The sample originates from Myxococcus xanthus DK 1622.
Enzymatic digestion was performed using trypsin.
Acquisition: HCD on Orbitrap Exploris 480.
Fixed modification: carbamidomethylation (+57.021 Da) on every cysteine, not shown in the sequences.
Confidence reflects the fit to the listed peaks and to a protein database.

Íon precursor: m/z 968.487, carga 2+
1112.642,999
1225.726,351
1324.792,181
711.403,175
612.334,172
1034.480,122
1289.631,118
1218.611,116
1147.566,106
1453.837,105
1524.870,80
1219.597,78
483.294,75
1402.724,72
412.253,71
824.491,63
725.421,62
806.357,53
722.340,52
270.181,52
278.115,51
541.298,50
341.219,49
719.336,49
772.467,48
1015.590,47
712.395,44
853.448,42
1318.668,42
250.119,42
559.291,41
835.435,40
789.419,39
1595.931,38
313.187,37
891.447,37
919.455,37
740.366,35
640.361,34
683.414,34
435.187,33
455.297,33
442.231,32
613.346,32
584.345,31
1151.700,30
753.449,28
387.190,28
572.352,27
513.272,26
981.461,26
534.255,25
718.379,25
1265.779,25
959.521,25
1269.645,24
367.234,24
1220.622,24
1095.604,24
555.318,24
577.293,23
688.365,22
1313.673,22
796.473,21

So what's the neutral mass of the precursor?
First m/z − 1.00728, then × 2: 1934.959 Da.

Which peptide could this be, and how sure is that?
{"GVYDVLAALDLSGEDAATR": "99%"}

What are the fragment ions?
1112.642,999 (unknown)
1225.726,351 (unknown)
1324.792,181 (unknown)
711.403,175 (unknown)
612.334,172 (unknown)
1034.480,122 (y10)
1289.631,118 (y13)
1218.611,116 (y12)
1147.566,106 (y11)
1453.837,105 (unknown)
1524.870,80 (unknown)
1219.597,78 (unknown)
483.294,75 (unknown)
1402.724,72 (y14)
412.253,71 (unknown)
824.491,63 (unknown)
725.421,62 (unknown)
806.357,53 (y8)
722.340,52 (unknown)
270.181,52 (unknown)
278.115,51 (unknown)
541.298,50 (unknown)
341.219,49 (unknown)
719.336,49 (y7)
772.467,48 (unknown)
1015.590,47 (unknown)
712.395,44 (unknown)
853.448,42 (unknown)
1318.668,42 (unknown)
250.119,42 (unknown)
559.291,41 (unknown)
835.435,40 (unknown)
789.419,39 (b8)
1595.931,38 (unknown)
313.187,37 (unknown)
891.447,37 (unknown)
919.455,37 (y9)
740.366,35 (unknown)
640.361,34 (unknown)
683.414,34 (unknown)
435.187,33 (b4)
455.297,33 (unknown)
442.231,32 (unknown)
613.346,32 (unknown)
584.345,31 (unknown)
1151.700,30 (unknown)
753.449,28 (unknown)
387.190,28 (unknown)
572.352,27 (unknown)
513.272,26 (unknown)
981.461,26 (unknown)
534.255,25 (b5)
718.379,25 (b7)
1265.779,25 (unknown)
959.521,25 (unknown)
1269.645,24 (unknown)
367.234,24 (unknown)
1220.622,24 (unknown)
1095.604,24 (unknown)
555.318,24 (unknown)
577.293,23 (unknown)
688.365,22 (unknown)
1313.673,22 (unknown)
796.473,21 (unknown)
Likely also present: GLVAAAEVLPGSVSLGNLIR, charge 2, m/z 968.56; its peaks: 270.181 = b3 | 341.219 = b4 | 483.294 = b6 | 572.352 = y5 | 612.334 = b7 | 711.403 = b8 | 772.467 = y7 | 824.491 = b9 | 1015.590 = y10 | 1112.642 = y11 | 1225.726 = y12 | 1453.837 = y14